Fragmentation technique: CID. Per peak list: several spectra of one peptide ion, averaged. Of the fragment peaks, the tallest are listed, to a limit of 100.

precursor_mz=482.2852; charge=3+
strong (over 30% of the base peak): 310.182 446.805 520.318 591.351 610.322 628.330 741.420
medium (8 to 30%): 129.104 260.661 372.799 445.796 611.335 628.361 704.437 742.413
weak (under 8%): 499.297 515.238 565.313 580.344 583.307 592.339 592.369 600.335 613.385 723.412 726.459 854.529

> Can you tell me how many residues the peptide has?
13 residues in total.

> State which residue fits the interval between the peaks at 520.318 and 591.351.
For a gap of 71.033, the match is alanine (A), with residue mass 71.037.

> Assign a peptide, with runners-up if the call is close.
- LGSQLEILAPIKY - 99%

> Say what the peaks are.
260.661 → y4 2+
310.182 → y2
499.297 → b5
520.318 → y4
591.351 → y5
600.335 → a6
610.322 → b6-H2O
611.335 → b6-H2O iso1
628.330 → b6
704.437 → y6
723.412 → b7-H2O
741.420 → b7
742.413 → b7 iso1
854.529 → b8